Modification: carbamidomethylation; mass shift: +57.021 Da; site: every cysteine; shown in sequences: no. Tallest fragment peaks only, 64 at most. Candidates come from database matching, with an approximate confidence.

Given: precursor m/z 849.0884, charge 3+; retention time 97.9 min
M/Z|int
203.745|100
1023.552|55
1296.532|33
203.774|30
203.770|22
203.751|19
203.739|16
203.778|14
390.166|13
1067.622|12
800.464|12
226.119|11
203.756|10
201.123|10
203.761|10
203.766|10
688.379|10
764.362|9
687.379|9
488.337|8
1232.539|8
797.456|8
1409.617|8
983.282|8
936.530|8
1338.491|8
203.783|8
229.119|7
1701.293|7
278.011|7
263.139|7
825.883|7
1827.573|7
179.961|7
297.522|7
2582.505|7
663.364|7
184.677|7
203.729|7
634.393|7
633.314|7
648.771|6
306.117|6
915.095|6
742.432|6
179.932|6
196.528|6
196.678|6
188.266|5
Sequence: RVFIM[+15.9949]DNCEDIIPEYLNFIK
P(correct): 0.90
Modified residues: oxidation on M5 | Monoisotopic mass: 2544.2393 Da | Precursor error: +1.6 ppm | Intensity explained: 25% | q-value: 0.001 | Measured neutral mass: 2544.243 Da
Ions assigned: int. PEY (390.166); y5 (634.393); b10^2 (648.771); b5 (663.364); int. PEYLNF (764.362); y6 (797.456); y8 (1023.552); b10-CH4SO (1232.539); b10 (1296.532); b11 (1409.617)

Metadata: The proteins had been digested by trypsin. Instrument for these spectra: Q Exactive.